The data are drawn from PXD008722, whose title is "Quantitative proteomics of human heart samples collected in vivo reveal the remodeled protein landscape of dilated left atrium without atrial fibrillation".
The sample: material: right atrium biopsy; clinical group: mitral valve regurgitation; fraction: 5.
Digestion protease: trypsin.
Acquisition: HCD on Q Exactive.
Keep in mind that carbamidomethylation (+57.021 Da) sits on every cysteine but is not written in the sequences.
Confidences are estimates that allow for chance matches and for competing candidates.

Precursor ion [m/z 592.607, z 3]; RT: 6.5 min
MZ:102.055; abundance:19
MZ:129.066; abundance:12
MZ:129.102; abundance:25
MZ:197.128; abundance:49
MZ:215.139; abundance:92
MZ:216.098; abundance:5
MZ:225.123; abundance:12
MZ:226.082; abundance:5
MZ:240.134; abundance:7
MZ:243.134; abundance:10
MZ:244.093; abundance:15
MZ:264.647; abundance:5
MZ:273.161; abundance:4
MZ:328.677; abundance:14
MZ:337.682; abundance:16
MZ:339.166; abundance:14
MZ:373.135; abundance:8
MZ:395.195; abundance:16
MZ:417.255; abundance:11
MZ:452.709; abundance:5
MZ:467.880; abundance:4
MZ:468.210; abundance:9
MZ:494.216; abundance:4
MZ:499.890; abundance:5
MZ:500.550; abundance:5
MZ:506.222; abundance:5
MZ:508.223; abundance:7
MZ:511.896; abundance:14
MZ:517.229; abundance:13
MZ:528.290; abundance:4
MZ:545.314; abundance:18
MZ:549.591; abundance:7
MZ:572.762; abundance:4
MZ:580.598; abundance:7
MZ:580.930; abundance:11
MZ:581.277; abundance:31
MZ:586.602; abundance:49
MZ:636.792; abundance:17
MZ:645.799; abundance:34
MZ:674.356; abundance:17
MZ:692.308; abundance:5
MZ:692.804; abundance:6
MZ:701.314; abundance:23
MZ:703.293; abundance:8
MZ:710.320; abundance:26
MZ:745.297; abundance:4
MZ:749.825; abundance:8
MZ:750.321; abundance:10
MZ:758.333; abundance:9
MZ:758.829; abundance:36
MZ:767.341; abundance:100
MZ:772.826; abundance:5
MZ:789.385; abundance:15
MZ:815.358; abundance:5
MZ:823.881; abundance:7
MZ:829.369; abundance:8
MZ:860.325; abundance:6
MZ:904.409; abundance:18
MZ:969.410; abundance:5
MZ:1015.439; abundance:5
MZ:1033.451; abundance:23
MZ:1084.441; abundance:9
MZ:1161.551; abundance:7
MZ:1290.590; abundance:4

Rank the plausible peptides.
EINEEKEDDEQNRK - 99%

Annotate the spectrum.
417.255,y3 +NRK
545.314,y4 +Q
273.161,y4(2+)
674.356,y5 +E
337.682,y5(2+)
789.385,y6 +D
395.195,y6(2+)
904.409,y7 +D
452.709,y7(2+)
1033.451,y8 +E
517.229,y8(2+)
1161.551,y9 +K
581.277,y9(2+)
1290.590,y10 +E
645.799,y10(2+)
710.320,y11(2+) +E
767.341,y12(2+) +N
511.896,y12(3+)
823.881,y13(2+) +I
549.591,y13(3+)
243.134,b2 +EI
494.216,b8(2+)
815.358,b13(2+)
129.102,y1-H2O
528.290,y4-NH3
264.647,y4-NH3(2+)
328.677,y5-H2O(2+)
1015.439,y8-H2O
508.223,y8-H2O(2+)
572.762,y9-NH3(2+)
636.792,y10-H2O(2+)
701.314,y11-H2O(2+)
758.333,y12-H2O(2+)
758.829,y12-NH3(2+)
225.123,b2-H2O
339.166,b3-H2O
468.210,b4-H2O
969.410,b8-H2O
1084.441,b9-H2O
102.055,a1
215.139,a2
586.602,precursor-H2O(3+)
216.098,internal-NE-CO
226.082,internal-NE-H2O
244.093,internal-NE
373.135,internal-NEE